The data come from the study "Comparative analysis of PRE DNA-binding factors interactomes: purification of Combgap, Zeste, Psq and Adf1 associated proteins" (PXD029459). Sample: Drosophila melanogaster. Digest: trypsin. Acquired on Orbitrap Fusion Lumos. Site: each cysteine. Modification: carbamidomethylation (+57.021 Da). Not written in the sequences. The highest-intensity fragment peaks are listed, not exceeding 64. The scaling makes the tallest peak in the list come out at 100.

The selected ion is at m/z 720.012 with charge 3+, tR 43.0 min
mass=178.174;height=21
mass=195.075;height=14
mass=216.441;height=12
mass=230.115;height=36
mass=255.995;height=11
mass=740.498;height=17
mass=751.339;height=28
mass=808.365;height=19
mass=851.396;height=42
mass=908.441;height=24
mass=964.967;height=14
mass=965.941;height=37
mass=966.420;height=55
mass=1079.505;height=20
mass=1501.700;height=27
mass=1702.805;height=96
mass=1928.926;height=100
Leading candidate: TQNLSIDGSYLECNYRPK, 60%
Ion assignments: 230.115 [b2] | 751.339 [y12 2+] | 851.396 [y14 2+] | 964.967 [y16 2+] | 1079.505 [b10] | 1928.926 [y16]